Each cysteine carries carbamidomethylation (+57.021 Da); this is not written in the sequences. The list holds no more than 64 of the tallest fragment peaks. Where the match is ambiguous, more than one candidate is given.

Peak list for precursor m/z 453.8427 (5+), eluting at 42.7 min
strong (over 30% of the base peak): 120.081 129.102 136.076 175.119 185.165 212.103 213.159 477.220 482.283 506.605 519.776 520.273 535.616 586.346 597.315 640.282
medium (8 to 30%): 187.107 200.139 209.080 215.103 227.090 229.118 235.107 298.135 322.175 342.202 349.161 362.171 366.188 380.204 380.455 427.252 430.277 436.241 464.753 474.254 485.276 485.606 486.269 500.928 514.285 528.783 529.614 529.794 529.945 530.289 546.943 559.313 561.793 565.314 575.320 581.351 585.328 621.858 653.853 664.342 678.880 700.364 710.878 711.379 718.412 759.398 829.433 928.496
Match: VIVDFSSPNIAKEM[Oxidation]HVGHLR (confidence 99%)
Mods: oxidation on M14 | Formula: C100H161N29O29S | Calculated mass: 2264.1736 Da | Precursor error: +1.6 ppm | Protein's organism: Homo sapiens | Order taken from the database: V1-I2, V3-D4, F5-S6, K12-M14, G17-L19
Fragment annotation: 175.119 (y1 +R), 482.283 (y4 +GHL), 581.351 (y5 +V), 718.412 (y6 +H), 561.793 (y9^2 +KEM[Oxidation]), 597.315 (y10^2 +A), 653.853 (y11^2 +I), 436.241 (y11^3), 710.878 (y12^2 +N), 474.254 (y12^3), 759.398 (y13^2 +P), 506.605 (y13^3), 535.616 (y14^3 +S), 213.159 (b2 +VI), 427.252 (b4 +VD), 529.794 (y9-CH4SO^2), 565.314 (y10-CH4SO^2), 621.858 (y11-CH4SO^2), 678.880 (y12-CH4SO^2), 185.165 (a2), 362.171 (int VDF), 120.081 (immonium F), 711.379 (y12^2 iso1)

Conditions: Species: Homo sapiens. Enzyme used for proteolysis: trypsin. Frag. method: HCD.